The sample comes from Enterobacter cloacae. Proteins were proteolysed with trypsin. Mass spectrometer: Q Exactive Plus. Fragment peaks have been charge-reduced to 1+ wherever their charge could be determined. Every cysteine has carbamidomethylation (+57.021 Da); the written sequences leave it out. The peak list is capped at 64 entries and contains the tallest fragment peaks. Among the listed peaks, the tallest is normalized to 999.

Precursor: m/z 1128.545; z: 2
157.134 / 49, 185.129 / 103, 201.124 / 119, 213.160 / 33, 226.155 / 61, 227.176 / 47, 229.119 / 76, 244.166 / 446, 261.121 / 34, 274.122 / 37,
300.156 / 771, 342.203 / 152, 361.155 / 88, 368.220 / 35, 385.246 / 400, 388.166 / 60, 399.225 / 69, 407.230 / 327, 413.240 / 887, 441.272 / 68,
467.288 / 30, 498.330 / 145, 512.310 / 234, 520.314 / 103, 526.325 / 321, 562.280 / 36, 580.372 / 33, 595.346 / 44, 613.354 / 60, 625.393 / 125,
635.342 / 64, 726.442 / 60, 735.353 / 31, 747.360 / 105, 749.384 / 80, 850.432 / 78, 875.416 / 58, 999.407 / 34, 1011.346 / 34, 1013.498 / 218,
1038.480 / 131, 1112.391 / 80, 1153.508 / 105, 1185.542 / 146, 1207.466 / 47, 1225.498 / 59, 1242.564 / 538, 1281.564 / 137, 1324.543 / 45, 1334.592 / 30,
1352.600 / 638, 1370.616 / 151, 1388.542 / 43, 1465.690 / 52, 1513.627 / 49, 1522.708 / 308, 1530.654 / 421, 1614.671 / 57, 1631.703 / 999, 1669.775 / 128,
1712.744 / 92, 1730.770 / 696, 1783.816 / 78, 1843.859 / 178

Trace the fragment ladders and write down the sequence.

Neutral mass 2255.075 Da (precursor m/z 1128.545, 2+).

Take water plus a proton (19.018) as the start and read the y series from the C-terminus:
y2 244.166: +225.148 = a gap that may be K + P (this step gives no order)
y3 407.230: +163.064 = Y
y4 520.314: +113.084 = L/I
y5 635.342: +115.028 = D
y6 749.384: +114.042 = N
y7 850.432: +101.048 = T
y8 1013.498: +163.066 = Y
y10 1185.542: +172.044 = a gap that may be D + G (this step gives no order)
y11 1242.564: +57.022 = G
y12 1370.616: +128.052 = Q
y13 1530.654: +160.038 = C(+57.02)
y14 1631.703: +101.049 = T
y15 1730.770: +99.067 = V
y16 1843.859: +113.089 = L/I
Last y ion to whole peptide (MH+): 412.22 = residues left unassigned

b series | from N-terminus | start H+ (1.007):
b2 185.129: +184.122 = a gap that may be A + L/I (this step gives no order)
b3 300.156: +115.027 = D
b4 413.240: +113.084 = L/I
b5 526.325: +113.085 = L/I
b6 625.393: +99.068 = V
b7 726.442: +101.049 = T

Together the steps give <gap 184.122>DLLVTCQG<gap 172.044>YTNDLY<gap 225.148>, with each open stretch written as its mass. L stands for leucine or isoleucine, which have the same mass.

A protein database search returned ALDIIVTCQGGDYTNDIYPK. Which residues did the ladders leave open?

The gap of 184.122 is AL, calculated 184.121.
The gap of 172.044 is GD, calculated 172.048.
The gap of 225.148 is PK, calculated 225.148.
Whole peptide: calculated 2255.078 Da, measured 2255.075.

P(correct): 99%
Peaks accounted for:
* 157.134 = a2
* 185.129 = b2
* 201.124 = internal VT
* 213.160 = internal IV
* 226.155 = y2-H2O
* 227.176 = internal II
* 229.119 = internal LD
* 244.166 = y2
* 300.156 = b3
* 342.203 = internal LDI
* 361.155 = internal VTC
* 385.246 = a4
* 407.230 = y3
* 413.240 = b4
* 441.272 = internal DIIV
* 498.330 = a5
* 520.314 = y4
* 526.325 = b5
* 625.393 = b6
* 635.342 = y5
* 726.442 = b7
* 749.384 = y6
* 850.432 = y7
* 1013.498 = y8
* 1185.542 = y10
* 1242.564 = y11
* 1370.616 = y12
* 1513.627 = y13-NH3
* 1530.654 = y13
* 1614.671 = y14-NH3
* 1631.703 = y14
* 1730.770 = y15
* 1843.859 = y16